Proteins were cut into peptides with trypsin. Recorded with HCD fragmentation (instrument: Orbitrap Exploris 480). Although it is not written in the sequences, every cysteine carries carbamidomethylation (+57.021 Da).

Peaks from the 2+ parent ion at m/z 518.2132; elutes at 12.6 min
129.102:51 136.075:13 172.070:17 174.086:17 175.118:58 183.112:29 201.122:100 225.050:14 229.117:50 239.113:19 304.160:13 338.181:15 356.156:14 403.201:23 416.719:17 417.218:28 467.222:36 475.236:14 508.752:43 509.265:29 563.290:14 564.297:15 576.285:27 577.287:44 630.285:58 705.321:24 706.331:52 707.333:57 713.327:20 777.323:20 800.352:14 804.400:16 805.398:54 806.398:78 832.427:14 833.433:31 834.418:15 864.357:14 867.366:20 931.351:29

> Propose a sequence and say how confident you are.
NGSM(ox)YYER, near certain

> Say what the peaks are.
630.29: y(4)
175.12: y(1)
467.22: y(3)
713.33: y(5)-CH4SO
777.32: y(5)
172.07: b(2)
800.35: y(6)-CH4SO
864.36: y(6)
136.08: immonium Y
304.16: y(2)

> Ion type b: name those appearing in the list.
b2.

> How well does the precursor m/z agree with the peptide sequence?
A theoretical m/z of 518.2136 puts the error at -0.9 ppm.

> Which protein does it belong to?
Retinol dehydrogenase 12-like (dhs-1, P91013), residues 260 to 267.

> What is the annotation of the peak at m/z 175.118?
The peak at m/z 175.118 is assigned to y(1), which represents the last residue (R), charge 1+.